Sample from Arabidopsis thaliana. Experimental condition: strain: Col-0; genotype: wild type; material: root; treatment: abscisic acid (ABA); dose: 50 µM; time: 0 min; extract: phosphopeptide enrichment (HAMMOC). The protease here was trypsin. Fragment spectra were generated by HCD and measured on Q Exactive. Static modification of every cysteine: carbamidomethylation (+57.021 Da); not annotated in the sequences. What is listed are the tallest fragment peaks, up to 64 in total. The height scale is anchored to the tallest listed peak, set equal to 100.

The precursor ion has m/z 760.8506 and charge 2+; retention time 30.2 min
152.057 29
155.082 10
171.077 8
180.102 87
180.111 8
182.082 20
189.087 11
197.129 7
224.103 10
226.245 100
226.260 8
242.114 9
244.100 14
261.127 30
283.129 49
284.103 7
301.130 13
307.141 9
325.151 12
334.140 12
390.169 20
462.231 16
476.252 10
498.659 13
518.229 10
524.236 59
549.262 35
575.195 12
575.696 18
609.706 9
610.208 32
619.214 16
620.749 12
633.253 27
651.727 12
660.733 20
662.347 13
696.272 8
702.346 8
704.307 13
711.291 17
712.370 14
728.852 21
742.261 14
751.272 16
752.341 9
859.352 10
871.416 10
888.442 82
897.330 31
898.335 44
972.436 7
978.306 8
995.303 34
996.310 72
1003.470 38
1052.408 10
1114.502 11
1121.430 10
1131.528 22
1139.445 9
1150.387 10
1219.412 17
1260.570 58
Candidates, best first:
1. LM[Oxidation]EQDPELSSNNK (confidence 0.50)
2. IM[Oxidation]EQDPELSSNNK (confidence 0.50)
Leucine and isoleucine cannot be told apart here.
Measured neutral mass: 1519.687 Da
Ion assignments (best match): 197.129 = b2-64, 261.127 = b2, 390.169 = b3, 462.231 = y4, 518.229 = b4, 549.262 = y5, 633.253 = b5, 662.347 = y6, 704.307 = y12^2, 728.852 = parent-64^2, 752.341 = parent-17^2, 859.352 = b7, 871.416 = y8-17, 888.442 = y8, 972.436 = b8, 1003.470 = y9, 1114.502 = y10-17, 1131.528 = y10, 1260.570 = y11